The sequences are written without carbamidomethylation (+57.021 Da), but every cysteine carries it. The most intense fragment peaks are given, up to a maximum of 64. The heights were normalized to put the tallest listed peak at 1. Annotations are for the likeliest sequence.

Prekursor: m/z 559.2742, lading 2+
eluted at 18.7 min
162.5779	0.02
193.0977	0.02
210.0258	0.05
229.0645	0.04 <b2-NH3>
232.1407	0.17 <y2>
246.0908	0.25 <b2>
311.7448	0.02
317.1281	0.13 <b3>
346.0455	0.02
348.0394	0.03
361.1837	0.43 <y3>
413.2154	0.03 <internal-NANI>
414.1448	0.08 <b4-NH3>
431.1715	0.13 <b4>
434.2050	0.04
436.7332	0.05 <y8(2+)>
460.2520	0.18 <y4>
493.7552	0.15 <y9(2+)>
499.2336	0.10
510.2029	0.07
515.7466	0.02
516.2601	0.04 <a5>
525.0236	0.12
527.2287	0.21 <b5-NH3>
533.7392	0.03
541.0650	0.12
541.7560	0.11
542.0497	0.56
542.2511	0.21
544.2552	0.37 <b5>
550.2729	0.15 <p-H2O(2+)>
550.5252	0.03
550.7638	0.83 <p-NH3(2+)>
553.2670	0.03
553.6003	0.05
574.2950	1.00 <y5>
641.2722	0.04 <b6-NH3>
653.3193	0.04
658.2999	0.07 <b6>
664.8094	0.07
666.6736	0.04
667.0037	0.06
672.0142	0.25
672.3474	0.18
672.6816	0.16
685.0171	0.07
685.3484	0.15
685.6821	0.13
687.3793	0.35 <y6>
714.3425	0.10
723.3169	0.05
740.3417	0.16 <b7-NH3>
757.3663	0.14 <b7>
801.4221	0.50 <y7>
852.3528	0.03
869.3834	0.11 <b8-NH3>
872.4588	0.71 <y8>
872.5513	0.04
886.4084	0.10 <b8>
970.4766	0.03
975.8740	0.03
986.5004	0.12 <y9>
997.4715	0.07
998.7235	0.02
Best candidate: MNANINVEGR, probability 0.99
Calculated monoisotopic mass: 1116.5346 Da
Error: -0.7 ppm
Share of listed intensity explained: 67%
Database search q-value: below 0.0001
Protein match: UDP-N-acetylglucosamine 1-carboxyvinyltransferase 1 (murA1, Q931H5)
Residues: 344-353
Taxon: Staphylococcus aureus
Measured neutral mass: 1116.534 Da

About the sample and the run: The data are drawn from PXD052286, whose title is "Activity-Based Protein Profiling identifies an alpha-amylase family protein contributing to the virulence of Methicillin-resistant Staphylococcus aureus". Sample organism: Staphylococcus aureus. Experimental condition: strain: USA300 JE2; material: cells; medium: tryptic soy agar with 100 mM MgCl2; time: 24 h growth; extract: streptavidin enrichment of probe-labelled proteins. Protein cleavage by trypsin. Fragmentation: CID; instrument: LTQ Orbitrap.